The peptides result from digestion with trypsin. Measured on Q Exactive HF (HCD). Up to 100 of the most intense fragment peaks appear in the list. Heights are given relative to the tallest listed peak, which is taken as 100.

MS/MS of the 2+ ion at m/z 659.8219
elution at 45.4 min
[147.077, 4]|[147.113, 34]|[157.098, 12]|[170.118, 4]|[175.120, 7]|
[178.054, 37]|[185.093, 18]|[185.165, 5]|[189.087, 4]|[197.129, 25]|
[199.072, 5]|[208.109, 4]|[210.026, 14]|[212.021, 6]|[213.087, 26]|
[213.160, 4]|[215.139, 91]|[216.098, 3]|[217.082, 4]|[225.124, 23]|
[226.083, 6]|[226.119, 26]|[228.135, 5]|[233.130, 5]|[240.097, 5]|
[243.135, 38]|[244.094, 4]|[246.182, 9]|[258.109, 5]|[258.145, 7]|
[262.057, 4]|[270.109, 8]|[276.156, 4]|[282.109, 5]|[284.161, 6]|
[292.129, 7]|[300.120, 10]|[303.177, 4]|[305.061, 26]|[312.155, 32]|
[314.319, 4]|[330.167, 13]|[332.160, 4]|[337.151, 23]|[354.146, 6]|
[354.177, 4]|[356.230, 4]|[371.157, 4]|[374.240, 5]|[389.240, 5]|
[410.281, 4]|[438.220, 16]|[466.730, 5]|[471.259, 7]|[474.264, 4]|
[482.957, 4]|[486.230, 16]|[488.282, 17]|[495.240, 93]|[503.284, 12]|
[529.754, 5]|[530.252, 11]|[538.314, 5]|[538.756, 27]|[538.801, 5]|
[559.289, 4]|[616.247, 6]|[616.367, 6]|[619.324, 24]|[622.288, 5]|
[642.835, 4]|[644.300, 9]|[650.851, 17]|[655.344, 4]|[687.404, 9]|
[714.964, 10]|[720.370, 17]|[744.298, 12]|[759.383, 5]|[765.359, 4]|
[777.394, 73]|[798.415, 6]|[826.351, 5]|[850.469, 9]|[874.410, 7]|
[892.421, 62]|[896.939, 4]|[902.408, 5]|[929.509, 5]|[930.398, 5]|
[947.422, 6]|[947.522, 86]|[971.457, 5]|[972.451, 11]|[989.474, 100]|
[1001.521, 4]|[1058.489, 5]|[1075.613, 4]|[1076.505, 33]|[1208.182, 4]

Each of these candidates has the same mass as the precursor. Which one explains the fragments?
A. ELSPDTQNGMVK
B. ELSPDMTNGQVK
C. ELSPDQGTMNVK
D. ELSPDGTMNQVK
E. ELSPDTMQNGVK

The answer is D, ELSPDGTMNQVK.

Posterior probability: 0.99
Ion assignments: y1 at 147.113; y2 at 246.182; y3 at 374.240; y4 at 488.282; y5 at 619.324; y6 at 720.370; y7 at 777.394; y8 at 892.421; y9 at 989.474; y9++ at 495.240; y10 at 1076.505; y10++ at 538.756; b2 at 243.135; b3 at 330.167; y3-H2O at 356.230; y4-NH3 at 471.259; y7-H2O at 759.383; y8-H2O at 874.410; y9-H2O at 971.457; y9-NH3 at 972.451; y9-H2O++ at 486.230; y10-H2O at 1058.489; y10-H2O++ at 529.754; b2-H2O at 225.124; b3-H2O at 312.155; a2 at 215.139; int SP-CO at 157.098; int SP at 185.093; int PD at 213.087; int QV at 228.135; int PDG at 270.109; int SPD-H2O at 282.109; int SPD at 300.120; int PDGT at 371.157
Likely also present: ENKPYALNLEK, charge 2, m/z 659.86; its peaks: b2 at 244.094; y2 at 276.156; y3 at 389.240; y4 at 503.284; y5 at 616.367; y6 at 687.404; y7 at 850.469; y8 at 947.522; y9 at 1075.613